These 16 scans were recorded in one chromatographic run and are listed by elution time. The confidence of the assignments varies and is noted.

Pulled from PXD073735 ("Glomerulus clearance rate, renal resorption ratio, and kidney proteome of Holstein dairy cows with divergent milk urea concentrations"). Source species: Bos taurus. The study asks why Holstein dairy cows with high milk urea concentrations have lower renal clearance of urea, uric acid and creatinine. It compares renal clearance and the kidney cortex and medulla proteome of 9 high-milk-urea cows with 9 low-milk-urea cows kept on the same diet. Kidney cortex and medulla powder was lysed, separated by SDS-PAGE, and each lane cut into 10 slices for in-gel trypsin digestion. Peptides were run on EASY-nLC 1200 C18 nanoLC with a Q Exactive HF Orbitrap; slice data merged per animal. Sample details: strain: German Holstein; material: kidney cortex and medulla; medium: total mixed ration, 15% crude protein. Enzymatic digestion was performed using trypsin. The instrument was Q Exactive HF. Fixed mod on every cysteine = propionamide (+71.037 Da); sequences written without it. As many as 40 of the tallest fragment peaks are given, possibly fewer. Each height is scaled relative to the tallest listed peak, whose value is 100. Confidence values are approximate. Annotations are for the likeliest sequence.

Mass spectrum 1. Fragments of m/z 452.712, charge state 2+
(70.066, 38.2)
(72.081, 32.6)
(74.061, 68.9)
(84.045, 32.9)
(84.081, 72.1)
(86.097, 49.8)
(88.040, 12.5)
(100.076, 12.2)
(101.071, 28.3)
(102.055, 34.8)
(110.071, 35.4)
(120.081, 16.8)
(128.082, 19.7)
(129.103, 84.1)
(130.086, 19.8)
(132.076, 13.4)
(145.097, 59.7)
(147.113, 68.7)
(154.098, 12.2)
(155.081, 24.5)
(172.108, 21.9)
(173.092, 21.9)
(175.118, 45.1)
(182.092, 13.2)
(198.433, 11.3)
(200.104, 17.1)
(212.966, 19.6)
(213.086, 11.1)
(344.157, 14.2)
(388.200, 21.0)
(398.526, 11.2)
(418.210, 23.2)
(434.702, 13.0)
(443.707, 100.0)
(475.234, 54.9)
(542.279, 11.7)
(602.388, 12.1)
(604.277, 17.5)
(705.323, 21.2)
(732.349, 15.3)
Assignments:
| m/z | ion |
|---|---|
| 147.113 | y1 |
| 418.210 | y3 |
| 475.234 | y4 |
| 604.277 | y5 |
| 705.323 | y6 |
| 200.104 | b2 |
| 129.103 | y1-H2O |
| 130.086 | y1-NH3 |
| 344.157 | y6-H2O++ |
| 182.092 | b2-H2O |
| 101.071 | a1 |
| 172.108 | a2 |
| 443.707 | precursor-H2O++ |
| 70.066 | imm(P) |
| 74.061 | imm(T) |
| 84.045 | imm(E-H2O) |
| 84.081 | imm(K-NH3) |
| 102.055 | imm(E) |
Candidates, best first:
1. QATEGPCK (0.99)
Intensity explained: 60% | Protein match: Acyl-CoA-binding domain-containing protein 5 (ACBD5, P07106)

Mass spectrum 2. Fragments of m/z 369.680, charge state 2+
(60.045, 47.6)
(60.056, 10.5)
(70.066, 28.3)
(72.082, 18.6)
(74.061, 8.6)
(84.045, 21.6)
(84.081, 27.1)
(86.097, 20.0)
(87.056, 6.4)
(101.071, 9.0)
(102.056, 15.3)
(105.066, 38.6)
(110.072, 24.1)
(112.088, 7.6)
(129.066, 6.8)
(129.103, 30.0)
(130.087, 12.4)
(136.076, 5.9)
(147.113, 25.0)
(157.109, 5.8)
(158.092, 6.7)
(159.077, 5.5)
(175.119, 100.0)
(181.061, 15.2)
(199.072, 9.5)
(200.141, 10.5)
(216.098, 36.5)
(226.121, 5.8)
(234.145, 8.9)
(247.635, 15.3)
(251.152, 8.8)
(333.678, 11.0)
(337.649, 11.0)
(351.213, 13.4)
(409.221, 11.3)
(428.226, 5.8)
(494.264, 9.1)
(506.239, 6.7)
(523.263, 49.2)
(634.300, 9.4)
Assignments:
| m/z | ion |
|---|---|
| 175.119 | y1 |
| 523.263 | y5 |
| 216.098 | b2 |
| 157.109 | y1-H2O |
| 158.092 | y1-NH3 |
| 506.239 | y5-NH3 |
| 634.300 | y6-NH3 |
| 199.072 | b2-NH3 |
| 60.045 | a1 |
| 84.045 | imm(Q-NH3) |
| 101.071 | imm(Q) |
| 112.088 | imm(R-NH3) |
Candidates, best first:
1. SQGFSGR (0.35)

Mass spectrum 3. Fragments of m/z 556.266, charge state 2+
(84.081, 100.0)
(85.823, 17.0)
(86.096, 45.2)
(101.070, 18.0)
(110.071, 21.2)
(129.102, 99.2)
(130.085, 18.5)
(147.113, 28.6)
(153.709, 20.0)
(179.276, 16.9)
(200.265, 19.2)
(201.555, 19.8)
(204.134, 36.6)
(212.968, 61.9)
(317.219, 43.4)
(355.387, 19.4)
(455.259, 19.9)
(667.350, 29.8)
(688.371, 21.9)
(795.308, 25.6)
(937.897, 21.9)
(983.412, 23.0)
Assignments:
| m/z | ion |
|---|---|
| 147.113 | y1 |
| 204.134 | y2 |
| 317.219 | y3 |
| 983.412 | y9 |
| 795.308 | b7 |
| 129.102 | y1-H2O |
| 130.085 | y1-NH3 |
| 84.081 | imm(K-NH3) |
| 86.096 | imm(L/I) |
Candidates, best first:
1. KDEGSYDLGK (0.90)
Intensity explained: 58% | Protein match: Syndecan (SDC4, E1BKS1)

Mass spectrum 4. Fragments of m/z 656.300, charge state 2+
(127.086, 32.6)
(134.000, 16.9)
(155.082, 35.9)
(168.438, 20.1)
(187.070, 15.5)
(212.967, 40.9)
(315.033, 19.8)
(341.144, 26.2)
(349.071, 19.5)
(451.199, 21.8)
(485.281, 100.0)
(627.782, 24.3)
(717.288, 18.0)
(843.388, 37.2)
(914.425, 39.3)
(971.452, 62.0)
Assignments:
| m/z | ion |
|---|---|
| 485.281 | y5 |
| 843.388 | y9 |
| 914.425 | y10 |
| 971.452 | y11 |
| 627.782 | y14++ |
| 155.082 | b2 |
| 341.144 | b4 |
| 451.199 | b6-H2O |
| 127.086 | a2 |
| 187.070 | int GE |
Candidates, best first:
1. GPGEGAGEGDPVGGR (0.90)
Intensity explained: 75% | Protein match: Solute carrier family 26 member 1 (SLC26A1, A0A3Q1M3P2)

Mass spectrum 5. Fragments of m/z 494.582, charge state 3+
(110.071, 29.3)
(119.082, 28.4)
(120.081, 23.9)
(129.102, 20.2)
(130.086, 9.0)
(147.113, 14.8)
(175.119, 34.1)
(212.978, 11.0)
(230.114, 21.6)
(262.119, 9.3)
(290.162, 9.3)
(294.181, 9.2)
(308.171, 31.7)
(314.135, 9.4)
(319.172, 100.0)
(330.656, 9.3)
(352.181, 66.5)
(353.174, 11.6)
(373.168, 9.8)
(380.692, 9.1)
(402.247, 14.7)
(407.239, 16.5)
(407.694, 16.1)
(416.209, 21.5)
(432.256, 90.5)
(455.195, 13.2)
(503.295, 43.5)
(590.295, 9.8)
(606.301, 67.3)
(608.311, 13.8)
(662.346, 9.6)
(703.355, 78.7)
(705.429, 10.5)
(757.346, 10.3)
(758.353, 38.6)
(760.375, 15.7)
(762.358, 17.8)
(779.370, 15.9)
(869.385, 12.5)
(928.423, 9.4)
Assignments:
| m/z | ion |
|---|---|
| 175.119 | y1 |
| 319.172 | y3 |
| 432.256 | y4 |
| 606.301 | y5 |
| 703.355 | y6 |
| 352.181 | y6++ |
| 760.375 | y7 |
| 380.692 | y7++ |
| 308.171 | b3 |
| 407.239 | b4 |
| 608.311 | b6 |
| 290.162 | b3-H2O |
| 762.358 | b8-NH3 |
| 110.071 | imm(H) |
Candidates, best first:
1. GLHVSNNGPCLGSR (0.99)
Intensity explained: 58% | Protein match: Long-chain-fatty-acid--CoA ligase (ACSL1, A0AAA9TPD6)

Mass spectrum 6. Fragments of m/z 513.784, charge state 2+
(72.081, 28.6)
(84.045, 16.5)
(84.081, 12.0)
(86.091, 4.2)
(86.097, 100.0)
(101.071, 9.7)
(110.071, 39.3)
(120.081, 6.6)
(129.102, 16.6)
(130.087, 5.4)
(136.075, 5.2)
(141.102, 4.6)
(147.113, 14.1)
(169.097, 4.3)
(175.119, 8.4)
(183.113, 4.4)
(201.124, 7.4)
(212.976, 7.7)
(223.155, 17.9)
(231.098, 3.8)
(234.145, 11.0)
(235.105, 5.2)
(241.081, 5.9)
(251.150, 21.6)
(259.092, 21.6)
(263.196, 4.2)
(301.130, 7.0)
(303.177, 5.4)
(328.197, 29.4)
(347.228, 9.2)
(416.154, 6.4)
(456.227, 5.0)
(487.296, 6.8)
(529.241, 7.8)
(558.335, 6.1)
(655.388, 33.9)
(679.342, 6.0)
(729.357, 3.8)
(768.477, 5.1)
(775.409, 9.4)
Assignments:
| m/z | ion |
|---|---|
| 175.119 | y1 |
| 303.177 | y3 |
| 487.296 | y5 |
| 558.335 | y6 |
| 655.388 | y7 |
| 328.197 | y7++ |
| 768.477 | y8 |
| 259.092 | b2 |
| 241.081 | b2-H2O |
| 231.098 | a2 |
| 141.102 | int PA-CO |
| 169.097 | int PA |
| 84.045 | imm(E-H2O) |
| 86.097 | imm(L/I) |
Candidates, best first:
1. EELPAAIGAR (0.99)
Intensity explained: 48% | Protein match: Uncharacterized protein (LOC516108, F1MEN1)

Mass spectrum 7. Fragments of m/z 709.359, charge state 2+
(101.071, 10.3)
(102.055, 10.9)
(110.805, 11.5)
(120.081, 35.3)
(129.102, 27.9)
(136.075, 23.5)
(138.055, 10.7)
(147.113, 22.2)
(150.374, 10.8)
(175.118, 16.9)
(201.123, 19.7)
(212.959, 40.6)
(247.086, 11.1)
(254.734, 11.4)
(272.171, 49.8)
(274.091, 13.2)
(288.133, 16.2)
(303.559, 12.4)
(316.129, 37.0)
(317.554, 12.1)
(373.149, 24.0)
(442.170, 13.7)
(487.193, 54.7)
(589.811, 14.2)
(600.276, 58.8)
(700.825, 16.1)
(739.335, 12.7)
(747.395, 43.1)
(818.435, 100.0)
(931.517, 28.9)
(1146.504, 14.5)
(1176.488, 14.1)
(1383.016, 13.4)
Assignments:
| m/z | ion |
|---|---|
| 147.113 | y1 |
| 747.395 | y7 |
| 818.435 | y8 |
| 931.517 | y9 |
| 316.129 | b3 |
| 373.149 | b4 |
| 487.193 | b5 |
| 600.276 | b6 |
| 129.102 | y1-H2O |
| 288.133 | a3 |
| 101.071 | imm(Q) |
| 102.055 | imm(E) |
| 120.081 | imm(F) |
Candidates, best first:
1. [Gln->pyro-Glu]-QGFGNIATNAEGKK (0.90)
Intensity explained: 58% | Protein match: Fibrinogen beta chain (FGB, P02676)

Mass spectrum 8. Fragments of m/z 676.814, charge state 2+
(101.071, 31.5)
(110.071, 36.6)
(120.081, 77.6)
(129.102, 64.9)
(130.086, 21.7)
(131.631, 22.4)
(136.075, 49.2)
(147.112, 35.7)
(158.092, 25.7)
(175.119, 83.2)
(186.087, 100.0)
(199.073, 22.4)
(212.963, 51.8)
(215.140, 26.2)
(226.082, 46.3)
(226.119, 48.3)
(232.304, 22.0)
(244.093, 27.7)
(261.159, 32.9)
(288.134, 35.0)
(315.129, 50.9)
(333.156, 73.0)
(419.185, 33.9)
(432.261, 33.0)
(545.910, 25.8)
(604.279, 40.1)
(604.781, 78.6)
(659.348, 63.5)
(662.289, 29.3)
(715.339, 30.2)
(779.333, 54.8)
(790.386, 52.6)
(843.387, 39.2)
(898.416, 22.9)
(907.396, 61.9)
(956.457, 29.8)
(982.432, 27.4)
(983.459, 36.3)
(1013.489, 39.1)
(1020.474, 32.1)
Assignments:
| m/z | ion |
|---|---|
| 175.119 | y1 |
| 419.185 | y3 |
| 779.333 | y6 |
| 907.396 | y7 |
| 1020.474 | y8 |
| 186.087 | b2 |
| 333.156 | b3 |
| 715.339 | y6-CH4SO |
| 158.092 | a2 |
| 101.071 | imm(Q) |
| 120.081 | imm(F) |
Candidates, best first:
1. ANFLQNM[Oxidation]VEDR (0.99)
Intensity explained: 35% | Protein match: Protein transport protein Sec24A (SEC24A, A6QNT8)

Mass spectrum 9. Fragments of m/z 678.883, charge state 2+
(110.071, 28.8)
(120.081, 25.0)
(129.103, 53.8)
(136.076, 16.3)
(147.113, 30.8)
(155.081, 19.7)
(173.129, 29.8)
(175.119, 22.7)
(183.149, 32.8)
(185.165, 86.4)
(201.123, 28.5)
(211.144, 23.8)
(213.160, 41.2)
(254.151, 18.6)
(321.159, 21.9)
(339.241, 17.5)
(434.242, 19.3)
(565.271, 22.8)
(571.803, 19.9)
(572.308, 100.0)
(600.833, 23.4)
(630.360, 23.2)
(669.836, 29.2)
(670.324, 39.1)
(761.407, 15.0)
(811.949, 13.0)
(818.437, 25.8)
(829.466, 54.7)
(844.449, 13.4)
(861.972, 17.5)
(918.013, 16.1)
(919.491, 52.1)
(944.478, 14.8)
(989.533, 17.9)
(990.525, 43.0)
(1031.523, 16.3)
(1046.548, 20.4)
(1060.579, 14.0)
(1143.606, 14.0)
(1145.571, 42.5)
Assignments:
| m/z | ion |
|---|---|
| 147.113 | y1 |
| 321.159 | y2 |
| 434.242 | y3 |
| 630.360 | y5 |
| 818.437 | y7 |
| 919.491 | y8 |
| 990.525 | y9 |
| 600.833 | y11++ |
| 254.151 | b3 |
| 129.103 | a2 |
Candidates, best first:
1. VGPLATTSPVLCK (0.99)
Intensity explained: 27% | Protein match: Inositol-3-phosphate synthase 1 (ISYNA1, Q2NL29)

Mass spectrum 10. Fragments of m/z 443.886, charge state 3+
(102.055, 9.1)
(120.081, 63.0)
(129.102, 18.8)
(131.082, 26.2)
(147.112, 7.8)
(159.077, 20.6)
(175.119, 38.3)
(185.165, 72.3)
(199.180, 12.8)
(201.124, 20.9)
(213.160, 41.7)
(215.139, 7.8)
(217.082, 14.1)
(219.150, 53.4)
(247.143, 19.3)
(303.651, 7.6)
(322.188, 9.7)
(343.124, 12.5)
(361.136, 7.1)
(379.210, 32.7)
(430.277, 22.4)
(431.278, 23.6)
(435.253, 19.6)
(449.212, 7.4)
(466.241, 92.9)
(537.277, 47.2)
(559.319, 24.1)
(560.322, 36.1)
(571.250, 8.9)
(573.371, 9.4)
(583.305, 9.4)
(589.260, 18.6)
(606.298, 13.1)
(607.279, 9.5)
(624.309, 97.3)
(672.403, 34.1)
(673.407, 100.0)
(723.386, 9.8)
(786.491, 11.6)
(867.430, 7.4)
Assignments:
| m/z | ion |
|---|---|
| 175.119 | y1 |
| 322.188 | y2 |
| 379.210 | y3 |
| 466.241 | y4 |
| 537.277 | y5 |
| 624.309 | y6 |
| 723.386 | y7 |
| 867.430 | y9 |
| 247.143 | b2 |
| 607.279 | b6 |
| 449.212 | y4-NH3 |
| 606.298 | y6-H2O |
| 303.651 | y6-H2O++ |
| 589.260 | b6-H2O |
| 219.150 | a2 |
| 131.082 | int SA-CO |
| 159.077 | int SA |
| 201.124 | int VT |
| 217.082 | int TD |
| 361.136 | int TDGS |
| 120.081 | imm(F) |
Candidates, best first:
1. FVTDGSVSASGFR (0.99)
Intensity explained: 56% | Protein match: Cubilin (CUBN, F1MKV7)

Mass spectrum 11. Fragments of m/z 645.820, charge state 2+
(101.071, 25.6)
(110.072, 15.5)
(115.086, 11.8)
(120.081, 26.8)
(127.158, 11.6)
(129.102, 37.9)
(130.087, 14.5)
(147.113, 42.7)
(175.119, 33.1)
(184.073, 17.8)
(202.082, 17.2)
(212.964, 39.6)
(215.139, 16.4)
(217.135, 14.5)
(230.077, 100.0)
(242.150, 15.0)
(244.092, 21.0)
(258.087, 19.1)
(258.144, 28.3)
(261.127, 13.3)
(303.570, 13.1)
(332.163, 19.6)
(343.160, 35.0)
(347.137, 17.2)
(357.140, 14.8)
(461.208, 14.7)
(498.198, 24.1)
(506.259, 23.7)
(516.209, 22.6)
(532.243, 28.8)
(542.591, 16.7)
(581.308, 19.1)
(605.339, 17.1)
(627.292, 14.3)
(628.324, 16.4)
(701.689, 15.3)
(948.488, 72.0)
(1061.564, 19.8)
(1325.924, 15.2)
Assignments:
| m/z | ion |
|---|---|
| 147.113 | y1 |
| 506.259 | y4 |
| 605.339 | y5 |
| 948.488 | y8 |
| 1061.564 | y9 |
| 230.077 | b2 |
| 343.160 | b3 |
| 129.102 | y1-H2O |
| 130.087 | y1-NH3 |
| 261.127 | y2-NH3 |
| 202.082 | a2 |
| 101.071 | imm(Q) |
Candidates, best first:
1. NDITNQVDLMK (0.99)
Intensity explained: 45% | Protein match: 2-Hydroxyacid oxidase 2 (HAO2, Q3ZBW2)

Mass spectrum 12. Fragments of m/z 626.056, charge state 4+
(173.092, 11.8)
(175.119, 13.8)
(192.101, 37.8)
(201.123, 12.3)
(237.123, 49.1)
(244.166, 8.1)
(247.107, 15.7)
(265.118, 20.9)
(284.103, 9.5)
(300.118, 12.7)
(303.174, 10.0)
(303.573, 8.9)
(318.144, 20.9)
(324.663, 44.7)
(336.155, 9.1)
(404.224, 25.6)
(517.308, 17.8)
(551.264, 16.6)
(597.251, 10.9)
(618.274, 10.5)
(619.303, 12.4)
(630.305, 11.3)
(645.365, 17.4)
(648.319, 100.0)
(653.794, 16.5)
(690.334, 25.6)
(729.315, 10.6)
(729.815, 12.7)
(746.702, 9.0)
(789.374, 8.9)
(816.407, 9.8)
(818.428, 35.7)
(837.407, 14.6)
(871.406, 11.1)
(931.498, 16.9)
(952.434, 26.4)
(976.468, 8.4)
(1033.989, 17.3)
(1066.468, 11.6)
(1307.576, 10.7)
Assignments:
| m/z | ion |
|---|---|
| 551.264 | y5 |
| 648.319 | y6 |
| 324.663 | y6++ |
| 818.428 | y8 |
| 931.498 | y9 |
| 976.468 | y18++ |
| 1033.989 | y19++ |
| 265.118 | b2 |
| 336.155 | b3 |
| 729.315 | b13++ |
| 630.305 | y6-H2O |
| 247.107 | b2-H2O |
| 318.144 | b3-H2O |
| 237.123 | a2 |
| 173.092 | int TA |
| 300.118 | int PSD |
| 729.815 | b13++ isotope |
Candidates, best first:
1. YTAVDGEDDKPHEILGIPSDTTK (0.90)
Intensity explained: 55% | Protein match: Receptor-type tyrosine-protein phosphatase delta (PTPRD, A0A3Q1LUB1)
Probable co-eluting peptide: SKAEAESLYQSKYEELQITAGR (4+, m/z 626.07): y1 175.119, y4 404.224, y5 517.308, y6 645.365, b8 816.407

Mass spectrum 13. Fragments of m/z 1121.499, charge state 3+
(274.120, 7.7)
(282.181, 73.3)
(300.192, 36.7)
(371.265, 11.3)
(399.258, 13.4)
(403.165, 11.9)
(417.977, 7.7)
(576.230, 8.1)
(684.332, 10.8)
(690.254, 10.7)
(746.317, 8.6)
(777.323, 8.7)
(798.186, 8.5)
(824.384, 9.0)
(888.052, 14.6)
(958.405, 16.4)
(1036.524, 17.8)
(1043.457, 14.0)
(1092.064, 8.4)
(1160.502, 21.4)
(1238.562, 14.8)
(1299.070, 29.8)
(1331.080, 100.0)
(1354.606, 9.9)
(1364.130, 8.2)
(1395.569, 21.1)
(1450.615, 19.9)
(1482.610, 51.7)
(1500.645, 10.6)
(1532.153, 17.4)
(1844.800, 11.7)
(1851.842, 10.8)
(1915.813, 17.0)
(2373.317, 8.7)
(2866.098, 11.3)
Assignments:
| m/z | ion |
|---|---|
| 1036.524 | y9 |
| 1238.562 | y11 |
| 1844.800 | y16 |
| 1915.813 | y17 |
| 958.405 | y17++ |
| 1160.502 | y21++ |
| 1331.080 | y24++ |
| 1482.610 | y26++ |
| 1532.153 | y27++ |
| 300.192 | b3 |
| 399.258 | b4 |
| 1043.457 | b9 |
| 1299.070 | y24-CH4SO++ |
| 1450.615 | y26-CH4SO++ |
| 282.181 | b3-H2O |
| 684.332 | b6-H2O |
| 371.265 | a4 |
| 274.120 | int VC |
| 403.165 | int VCE |
| 576.230 | int PEDYA |
Candidates, best first:
1. VTVVCEPEDYAAVASEM[Oxidation]QDSDSKDTSLETR (0.90)
Intensity explained: 76% | Protein match: Bifunctional purine biosynthesis protein ATIC (ATIC, Q0VCK0)

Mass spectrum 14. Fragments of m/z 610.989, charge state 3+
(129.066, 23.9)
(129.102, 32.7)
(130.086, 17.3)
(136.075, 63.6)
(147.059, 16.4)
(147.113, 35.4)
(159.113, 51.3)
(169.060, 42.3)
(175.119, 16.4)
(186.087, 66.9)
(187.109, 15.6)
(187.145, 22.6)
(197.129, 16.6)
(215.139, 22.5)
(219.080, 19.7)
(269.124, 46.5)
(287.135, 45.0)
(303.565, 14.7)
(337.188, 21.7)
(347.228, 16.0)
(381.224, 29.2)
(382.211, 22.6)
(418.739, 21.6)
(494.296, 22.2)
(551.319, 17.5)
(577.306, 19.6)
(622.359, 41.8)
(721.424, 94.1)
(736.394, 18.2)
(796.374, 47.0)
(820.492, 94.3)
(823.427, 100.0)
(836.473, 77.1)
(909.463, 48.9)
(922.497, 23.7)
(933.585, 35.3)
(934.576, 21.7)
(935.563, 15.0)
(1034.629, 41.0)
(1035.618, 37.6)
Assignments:
| m/z | ion |
|---|---|
| 147.113 | y1 |
| 551.319 | y5 |
| 622.359 | y6 |
| 736.394 | y7 |
| 823.427 | y8 |
| 922.497 | y9 |
| 129.066 | b2 |
| 796.374 | b8 |
| 909.463 | b9 |
| 129.102 | y1-H2O |
| 130.086 | y1-NH3 |
Candidates, best first:
1. GAMLTHANIVSNASGFLK (0.90)
Intensity explained: 28% | Protein match: Long-chain-fatty-acid--CoA ligase (ACSL5, A0AAA9U1A1)
Probable co-eluting peptide: GQTLVVQFTVK (2+, m/z 610.36): b2 186.087, b3 287.135, y3 347.228, y4 494.296, y6 721.424, y7 820.492, y9 1034.629

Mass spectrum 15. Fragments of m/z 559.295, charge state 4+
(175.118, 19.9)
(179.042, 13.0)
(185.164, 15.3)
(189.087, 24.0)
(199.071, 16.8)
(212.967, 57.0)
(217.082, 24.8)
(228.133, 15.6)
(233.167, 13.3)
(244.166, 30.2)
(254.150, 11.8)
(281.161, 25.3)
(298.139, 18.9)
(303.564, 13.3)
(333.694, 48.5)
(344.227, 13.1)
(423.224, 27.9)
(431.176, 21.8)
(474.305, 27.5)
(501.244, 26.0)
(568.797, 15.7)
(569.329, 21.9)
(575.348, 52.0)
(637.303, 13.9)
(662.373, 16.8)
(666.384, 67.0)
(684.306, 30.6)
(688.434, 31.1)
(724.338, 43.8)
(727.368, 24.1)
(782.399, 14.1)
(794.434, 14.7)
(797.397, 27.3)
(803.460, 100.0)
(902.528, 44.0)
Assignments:
| m/z | ion |
|---|---|
| 244.166 | y2 |
| 569.329 | y5 |
| 666.384 | y6 |
| 333.694 | y6++ |
| 794.434 | y8 |
| 228.133 | b2 |
| 684.306 | b6 |
| 797.397 | b7 |
| 423.224 | int PPEV |
Candidates, best first:
1. LNDGHFIPALGFGTGAPPEVPK (0.90)
Intensity explained: 29% | Protein match: NADP-dependent oxidoreductase domain-containing protein (LOC527068, M0QW04)
Probable co-eluting peptide: DTVDLTSVLR (2+, m/z 559.81): y1 175.118, b2 217.082, b4 431.176, y4 474.305, y5 575.348, y6 688.434, y7 803.460, y8 902.528

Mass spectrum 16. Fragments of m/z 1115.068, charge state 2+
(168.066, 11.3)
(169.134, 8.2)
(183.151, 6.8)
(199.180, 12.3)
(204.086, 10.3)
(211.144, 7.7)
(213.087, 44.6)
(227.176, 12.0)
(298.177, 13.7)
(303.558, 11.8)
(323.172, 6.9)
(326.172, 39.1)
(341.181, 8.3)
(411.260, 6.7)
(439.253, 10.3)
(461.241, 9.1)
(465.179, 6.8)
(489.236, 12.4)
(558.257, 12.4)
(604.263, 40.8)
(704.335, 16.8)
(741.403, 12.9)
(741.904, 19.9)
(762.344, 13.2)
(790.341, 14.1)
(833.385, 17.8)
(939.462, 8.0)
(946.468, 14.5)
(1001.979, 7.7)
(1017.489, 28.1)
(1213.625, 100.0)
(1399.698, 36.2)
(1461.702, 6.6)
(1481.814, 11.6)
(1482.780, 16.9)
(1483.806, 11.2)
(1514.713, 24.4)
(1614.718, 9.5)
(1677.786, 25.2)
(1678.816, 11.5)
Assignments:
| m/z | ion |
|---|---|
| 704.335 | y5 |
| 833.385 | y6 |
| 946.468 | y7 |
| 1017.489 | y8 |
| 1213.625 | y10 |
| 1399.698 | y11 |
| 1514.713 | y12 |
| 1677.786 | y13 |
| 1001.979 | y16++ |
| 227.176 | b2 |
| 439.253 | b4 |
| 199.180 | a2 |
| 411.260 | a4 |
| 183.151 | int LP-CO |
| 211.144 | int LP |
| 213.087 | int PD |
| 326.172 | int LPD |
| 465.179 | int YDW |
| 489.236 | int PDIY |
| 604.263 | int PDIYD |
| 790.341 | int PDIYDW |
Candidates, best first:
1. LLPDIYDWPVALENWEQK (0.99)
Intensity explained: 69% | Protein match: Neprilysin (MME, E1BPL8)